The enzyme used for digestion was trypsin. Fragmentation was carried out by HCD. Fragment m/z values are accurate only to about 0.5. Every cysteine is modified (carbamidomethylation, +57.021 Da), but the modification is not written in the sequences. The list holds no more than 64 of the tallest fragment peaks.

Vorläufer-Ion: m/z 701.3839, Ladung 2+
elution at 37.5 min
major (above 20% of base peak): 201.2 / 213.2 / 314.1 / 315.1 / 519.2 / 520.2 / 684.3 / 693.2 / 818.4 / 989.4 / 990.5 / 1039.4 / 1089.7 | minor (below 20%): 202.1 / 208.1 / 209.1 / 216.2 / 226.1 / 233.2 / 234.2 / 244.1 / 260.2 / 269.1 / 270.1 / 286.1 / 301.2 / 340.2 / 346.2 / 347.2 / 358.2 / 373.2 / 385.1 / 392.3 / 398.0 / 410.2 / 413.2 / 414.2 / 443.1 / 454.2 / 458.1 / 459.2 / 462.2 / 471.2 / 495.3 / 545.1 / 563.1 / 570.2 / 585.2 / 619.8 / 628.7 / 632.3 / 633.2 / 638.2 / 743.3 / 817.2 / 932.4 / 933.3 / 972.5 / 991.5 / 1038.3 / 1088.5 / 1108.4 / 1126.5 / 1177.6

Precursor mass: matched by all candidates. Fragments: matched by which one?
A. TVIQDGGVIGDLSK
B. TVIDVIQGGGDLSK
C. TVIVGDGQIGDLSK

C.

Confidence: very high, 99%
Fragment assignments:
201.2 → b2
216.2 → y2-H2O
234.2 → y2
286.1 → a3
314.1 → b3
347.2 → y3
385.1 → a4
413.2 → b4
462.2 → y4
495.3 → y10^2
519.2 → y5
585.2 → b6
632.3 → y6
693.2 → prec-NH3^2
743.3 → y7-NH3
817.2 → y8
932.4 → y9
972.5 → y10-NH3
989.4 → y10
1088.5 → y11